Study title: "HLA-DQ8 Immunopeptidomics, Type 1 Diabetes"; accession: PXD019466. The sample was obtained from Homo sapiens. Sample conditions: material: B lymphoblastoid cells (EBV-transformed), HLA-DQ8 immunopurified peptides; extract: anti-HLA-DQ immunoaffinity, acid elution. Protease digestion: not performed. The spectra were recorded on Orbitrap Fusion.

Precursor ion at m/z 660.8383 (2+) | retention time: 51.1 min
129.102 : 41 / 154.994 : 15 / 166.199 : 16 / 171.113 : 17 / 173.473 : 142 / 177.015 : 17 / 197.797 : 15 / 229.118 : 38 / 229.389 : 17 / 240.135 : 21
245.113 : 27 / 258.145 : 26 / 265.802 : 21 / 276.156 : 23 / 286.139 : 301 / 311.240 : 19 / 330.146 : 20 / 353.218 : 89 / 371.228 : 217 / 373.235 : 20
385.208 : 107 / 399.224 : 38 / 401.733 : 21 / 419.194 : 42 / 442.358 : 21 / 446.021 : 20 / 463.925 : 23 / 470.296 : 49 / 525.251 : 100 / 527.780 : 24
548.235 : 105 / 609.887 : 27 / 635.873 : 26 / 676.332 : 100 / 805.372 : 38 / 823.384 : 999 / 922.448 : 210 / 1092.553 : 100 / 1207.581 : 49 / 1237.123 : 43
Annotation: 171.113 (int GL), 229.118 (b2), 258.145 (a3), 276.156 (y2), 286.139 (b3), 371.228 (a4), 385.208 (int DGLV), 399.224 (b4), 419.194 (int PSYA), 548.235 (int PSYAE), 676.332 (int PSYAEK), 805.372 (y7-H2O), 823.384 (y7), 922.448 (y8), 1092.553 (y10), 1207.581 (y11)
ID: LDGLVPSYAEKE - 99%
PTMs: none; Elemental formula: C59H93N13O21; Precursor error: +0.9 ppm; Matched intensity: 74%; Protein: Anthrax toxin receptor 2 (ANTXR2, P58335); Protein's organism: Homo sapiens; Measured neutral mass: 1319.662 Da; Order not shown by the fragments: P6-E10, K11-E12